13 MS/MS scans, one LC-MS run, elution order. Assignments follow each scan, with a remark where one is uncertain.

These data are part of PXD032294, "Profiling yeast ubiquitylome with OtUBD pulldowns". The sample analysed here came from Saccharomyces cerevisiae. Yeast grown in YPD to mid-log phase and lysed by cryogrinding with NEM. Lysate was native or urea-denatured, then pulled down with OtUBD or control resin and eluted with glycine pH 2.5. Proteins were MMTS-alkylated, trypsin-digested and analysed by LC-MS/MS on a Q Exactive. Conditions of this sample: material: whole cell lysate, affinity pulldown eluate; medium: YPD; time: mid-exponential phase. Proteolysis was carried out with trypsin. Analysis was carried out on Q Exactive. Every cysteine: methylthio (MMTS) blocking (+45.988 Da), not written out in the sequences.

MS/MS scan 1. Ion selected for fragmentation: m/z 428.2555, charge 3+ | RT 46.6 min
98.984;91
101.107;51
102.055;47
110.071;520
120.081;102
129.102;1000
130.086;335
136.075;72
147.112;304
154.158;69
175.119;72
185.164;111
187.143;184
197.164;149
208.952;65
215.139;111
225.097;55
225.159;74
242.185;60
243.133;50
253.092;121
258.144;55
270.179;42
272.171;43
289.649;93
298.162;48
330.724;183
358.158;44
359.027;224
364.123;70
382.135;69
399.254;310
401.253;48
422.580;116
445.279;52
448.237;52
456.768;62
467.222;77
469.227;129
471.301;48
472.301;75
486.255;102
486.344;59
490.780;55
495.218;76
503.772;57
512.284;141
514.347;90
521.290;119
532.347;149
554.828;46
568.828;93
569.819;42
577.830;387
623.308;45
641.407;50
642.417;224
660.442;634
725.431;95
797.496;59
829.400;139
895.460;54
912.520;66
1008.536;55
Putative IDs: none found

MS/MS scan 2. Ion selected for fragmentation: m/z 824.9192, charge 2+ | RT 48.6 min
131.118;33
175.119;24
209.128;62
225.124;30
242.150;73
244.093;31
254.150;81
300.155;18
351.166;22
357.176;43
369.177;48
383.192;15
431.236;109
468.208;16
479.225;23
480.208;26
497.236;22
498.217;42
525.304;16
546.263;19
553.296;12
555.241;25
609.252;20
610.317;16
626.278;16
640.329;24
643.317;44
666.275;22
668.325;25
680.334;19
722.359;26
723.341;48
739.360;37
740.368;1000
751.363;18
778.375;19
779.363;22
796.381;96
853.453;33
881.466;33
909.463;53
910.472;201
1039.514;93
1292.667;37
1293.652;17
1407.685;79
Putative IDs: unassigned

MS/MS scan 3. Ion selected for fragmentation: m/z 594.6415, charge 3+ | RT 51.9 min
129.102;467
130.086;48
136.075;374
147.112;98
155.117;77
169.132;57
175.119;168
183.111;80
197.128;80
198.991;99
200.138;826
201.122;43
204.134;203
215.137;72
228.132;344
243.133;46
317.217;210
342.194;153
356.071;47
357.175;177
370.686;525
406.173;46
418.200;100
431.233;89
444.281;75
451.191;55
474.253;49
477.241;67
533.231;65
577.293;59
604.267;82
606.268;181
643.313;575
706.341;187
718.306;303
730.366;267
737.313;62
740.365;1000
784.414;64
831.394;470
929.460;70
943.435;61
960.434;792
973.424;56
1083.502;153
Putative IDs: not identified
A peptide near this m/z would explain some peaks: NIELNADNER (2+, m/z 594.28): y1 175.119, b2 228.132, b3 357.175, y4 533.231, y5 604.267, y7 831.394, y8 960.434

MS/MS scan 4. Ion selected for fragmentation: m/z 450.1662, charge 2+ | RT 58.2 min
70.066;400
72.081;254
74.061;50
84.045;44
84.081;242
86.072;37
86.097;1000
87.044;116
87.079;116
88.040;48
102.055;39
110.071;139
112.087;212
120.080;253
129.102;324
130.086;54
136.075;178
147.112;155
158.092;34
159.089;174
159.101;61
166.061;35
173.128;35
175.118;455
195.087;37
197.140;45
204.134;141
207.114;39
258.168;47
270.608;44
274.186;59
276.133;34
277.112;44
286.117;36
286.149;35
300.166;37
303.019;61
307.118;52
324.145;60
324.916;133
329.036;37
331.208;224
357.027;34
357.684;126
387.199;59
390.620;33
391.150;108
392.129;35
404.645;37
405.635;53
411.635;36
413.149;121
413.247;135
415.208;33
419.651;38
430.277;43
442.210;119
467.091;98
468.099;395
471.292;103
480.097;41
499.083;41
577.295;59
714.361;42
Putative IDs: not identified

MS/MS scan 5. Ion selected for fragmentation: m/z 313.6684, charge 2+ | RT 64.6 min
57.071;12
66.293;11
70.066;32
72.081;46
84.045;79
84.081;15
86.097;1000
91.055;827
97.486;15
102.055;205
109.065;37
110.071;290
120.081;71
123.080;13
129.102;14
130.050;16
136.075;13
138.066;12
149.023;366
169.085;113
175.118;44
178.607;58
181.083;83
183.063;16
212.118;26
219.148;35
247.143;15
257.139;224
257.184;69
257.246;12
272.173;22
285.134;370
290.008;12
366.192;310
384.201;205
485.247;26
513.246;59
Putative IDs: no peptide assigned

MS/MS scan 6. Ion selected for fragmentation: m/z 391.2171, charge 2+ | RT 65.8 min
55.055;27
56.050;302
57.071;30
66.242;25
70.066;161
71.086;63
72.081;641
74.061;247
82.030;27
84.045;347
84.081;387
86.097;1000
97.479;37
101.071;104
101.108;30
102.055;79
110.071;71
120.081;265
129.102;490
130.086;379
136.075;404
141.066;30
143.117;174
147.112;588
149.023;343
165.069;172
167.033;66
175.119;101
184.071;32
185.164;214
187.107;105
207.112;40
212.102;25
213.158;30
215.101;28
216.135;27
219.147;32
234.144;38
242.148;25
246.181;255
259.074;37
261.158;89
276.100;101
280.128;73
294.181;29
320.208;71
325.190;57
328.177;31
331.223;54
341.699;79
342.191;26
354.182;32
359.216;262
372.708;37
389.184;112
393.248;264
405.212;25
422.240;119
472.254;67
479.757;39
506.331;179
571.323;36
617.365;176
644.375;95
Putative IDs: no reliable match

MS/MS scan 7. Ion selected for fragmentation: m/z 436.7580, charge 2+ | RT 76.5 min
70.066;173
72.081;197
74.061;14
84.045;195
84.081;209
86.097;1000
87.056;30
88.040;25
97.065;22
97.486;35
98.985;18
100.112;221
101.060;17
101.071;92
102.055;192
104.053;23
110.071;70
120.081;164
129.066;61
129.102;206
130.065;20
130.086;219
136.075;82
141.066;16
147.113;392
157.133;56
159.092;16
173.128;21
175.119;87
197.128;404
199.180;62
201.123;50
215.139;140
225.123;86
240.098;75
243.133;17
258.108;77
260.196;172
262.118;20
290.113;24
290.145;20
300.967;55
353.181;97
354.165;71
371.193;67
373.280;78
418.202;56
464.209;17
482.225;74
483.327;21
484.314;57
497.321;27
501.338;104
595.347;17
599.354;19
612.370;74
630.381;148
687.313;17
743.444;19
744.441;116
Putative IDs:
1. EIEQLLK	possible, 45%
2. EIEQLIK	possible, 45%
Ions assigned (best match):
  84.045 imm E-H2O
  84.081 imm K-NH3
  86.097 imm L/I
  101.071 imm Q
  102.055 a1
  129.102 y1-H2O
  130.086 y1-NH3
  147.113 y1
  215.139 a2
  225.123 b2-H2O
  240.098 EQ-H2O internal
  243.133 b2
  258.108 EQ internal
  260.196 y2
  353.181 IEQ-H2O internal
  354.165 b3-H2O
  371.193 IEQ internal
  373.280 y3
  482.225 b4-H2O
  483.327 y4-H2O
  484.314 y4-NH3
  501.338 y4
  612.370 y5-H2O
  630.381 y5

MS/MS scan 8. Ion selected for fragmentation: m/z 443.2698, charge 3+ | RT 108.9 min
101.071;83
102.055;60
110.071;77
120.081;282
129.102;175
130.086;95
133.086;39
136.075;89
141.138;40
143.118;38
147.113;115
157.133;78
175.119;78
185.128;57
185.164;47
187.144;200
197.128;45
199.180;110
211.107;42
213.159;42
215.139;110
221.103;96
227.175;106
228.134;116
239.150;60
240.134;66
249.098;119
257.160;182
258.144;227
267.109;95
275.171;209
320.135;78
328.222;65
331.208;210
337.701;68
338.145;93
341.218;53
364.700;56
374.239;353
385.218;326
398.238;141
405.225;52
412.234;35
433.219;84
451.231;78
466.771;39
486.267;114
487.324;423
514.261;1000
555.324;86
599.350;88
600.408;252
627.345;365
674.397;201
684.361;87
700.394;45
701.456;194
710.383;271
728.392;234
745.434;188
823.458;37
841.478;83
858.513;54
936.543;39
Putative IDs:
1. NILALQSISLQK	unlikely, 35%
Ions assigned:
  101.071 imm Q
  129.102 y1-H2O
  130.086 y1-NH3
  147.113 y1
  211.107 b2-NH3
  228.134 b2
  257.160 y2-H2O
  258.144 y2-NH3
  275.171 y2
  341.218 b3

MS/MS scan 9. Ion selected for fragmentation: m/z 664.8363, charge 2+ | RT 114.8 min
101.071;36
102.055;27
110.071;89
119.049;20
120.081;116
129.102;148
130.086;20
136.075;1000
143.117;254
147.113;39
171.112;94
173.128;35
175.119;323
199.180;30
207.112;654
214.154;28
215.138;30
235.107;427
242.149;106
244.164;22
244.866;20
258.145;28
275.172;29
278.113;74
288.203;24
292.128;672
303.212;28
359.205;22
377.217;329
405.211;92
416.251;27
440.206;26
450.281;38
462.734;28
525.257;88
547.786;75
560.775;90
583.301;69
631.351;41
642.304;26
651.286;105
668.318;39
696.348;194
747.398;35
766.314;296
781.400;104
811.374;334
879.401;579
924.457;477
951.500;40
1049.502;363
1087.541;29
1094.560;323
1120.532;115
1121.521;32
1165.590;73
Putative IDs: no peptide assigned

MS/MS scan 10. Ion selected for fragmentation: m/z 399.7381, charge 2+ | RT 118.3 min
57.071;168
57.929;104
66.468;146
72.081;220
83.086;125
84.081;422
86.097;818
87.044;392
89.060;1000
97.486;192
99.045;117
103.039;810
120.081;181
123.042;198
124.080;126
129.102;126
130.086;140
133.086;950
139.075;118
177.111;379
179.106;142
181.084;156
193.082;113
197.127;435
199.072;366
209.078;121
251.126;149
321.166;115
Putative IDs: none found

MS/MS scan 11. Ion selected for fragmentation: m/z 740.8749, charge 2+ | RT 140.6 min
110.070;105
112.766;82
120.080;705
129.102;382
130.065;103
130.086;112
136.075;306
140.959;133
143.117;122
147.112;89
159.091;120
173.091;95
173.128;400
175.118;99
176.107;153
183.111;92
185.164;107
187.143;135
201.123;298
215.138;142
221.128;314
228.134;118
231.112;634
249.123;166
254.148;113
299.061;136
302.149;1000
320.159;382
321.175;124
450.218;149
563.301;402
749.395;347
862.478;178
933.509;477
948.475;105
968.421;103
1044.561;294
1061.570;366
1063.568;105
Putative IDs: unassigned

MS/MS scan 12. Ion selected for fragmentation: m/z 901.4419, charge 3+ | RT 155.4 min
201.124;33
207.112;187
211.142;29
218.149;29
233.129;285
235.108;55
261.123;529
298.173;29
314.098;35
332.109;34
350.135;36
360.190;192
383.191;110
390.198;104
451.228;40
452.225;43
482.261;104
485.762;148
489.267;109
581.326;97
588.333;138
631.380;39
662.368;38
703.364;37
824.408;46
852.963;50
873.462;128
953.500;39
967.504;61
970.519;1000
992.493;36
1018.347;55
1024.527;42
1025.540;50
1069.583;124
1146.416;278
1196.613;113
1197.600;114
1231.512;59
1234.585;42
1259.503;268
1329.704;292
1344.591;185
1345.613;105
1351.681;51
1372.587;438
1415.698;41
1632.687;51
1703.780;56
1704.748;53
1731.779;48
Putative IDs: no confident match

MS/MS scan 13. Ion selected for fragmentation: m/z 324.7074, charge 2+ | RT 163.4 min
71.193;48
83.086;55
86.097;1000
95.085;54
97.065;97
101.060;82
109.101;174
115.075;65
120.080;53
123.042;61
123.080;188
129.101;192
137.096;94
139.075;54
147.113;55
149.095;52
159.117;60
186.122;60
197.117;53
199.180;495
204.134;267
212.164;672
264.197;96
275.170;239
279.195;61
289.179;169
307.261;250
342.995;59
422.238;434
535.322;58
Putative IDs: unidentified